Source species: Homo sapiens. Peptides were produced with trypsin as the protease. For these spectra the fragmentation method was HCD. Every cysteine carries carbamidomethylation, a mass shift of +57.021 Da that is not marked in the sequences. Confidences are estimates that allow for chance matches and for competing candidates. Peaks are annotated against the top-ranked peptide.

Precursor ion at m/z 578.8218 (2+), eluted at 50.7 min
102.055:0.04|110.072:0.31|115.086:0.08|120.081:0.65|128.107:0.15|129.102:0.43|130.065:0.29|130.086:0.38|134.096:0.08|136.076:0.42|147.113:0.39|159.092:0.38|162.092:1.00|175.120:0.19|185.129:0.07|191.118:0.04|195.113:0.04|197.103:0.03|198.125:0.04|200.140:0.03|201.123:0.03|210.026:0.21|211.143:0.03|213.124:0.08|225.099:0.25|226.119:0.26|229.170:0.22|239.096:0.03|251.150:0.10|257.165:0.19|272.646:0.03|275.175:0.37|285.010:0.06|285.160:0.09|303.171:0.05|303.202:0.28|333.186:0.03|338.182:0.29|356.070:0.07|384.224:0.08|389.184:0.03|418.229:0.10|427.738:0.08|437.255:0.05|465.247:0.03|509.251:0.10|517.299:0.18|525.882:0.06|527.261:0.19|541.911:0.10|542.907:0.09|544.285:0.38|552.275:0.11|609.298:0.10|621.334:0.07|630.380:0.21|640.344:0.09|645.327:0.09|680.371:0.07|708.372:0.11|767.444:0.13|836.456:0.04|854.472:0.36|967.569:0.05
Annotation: y1 (147.113), y3 (303.202), y4 (418.229), y5 (517.299), y6 (630.380), y7 (767.444), y7^2 (384.224), y8 (854.472), y8^2 (427.738), b2 (303.171), b4 (527.261), b5 (640.344), y1-18 (129.102), y1-17 (130.086), y8-18 (836.456), b2-18 (285.160), b4-18 (509.251), a1 (162.092), a2 (275.175), int. SH-28 (197.103), int. LS (201.123), int. SH (225.099), int. HL (251.150), int. LSH (338.182), int. HLVD (465.247), immonium H (110.072), immonium F (120.081)
Leading candidate: (ac)-FLSHLVDGVK, almost certain
Chemical formula: C54H85N13O15; Bonds covered: 7 of 9; Source protein: Exportin-7 (XPO7, Q9UIA9); Protein positions: 303-312; Species: Homo sapiens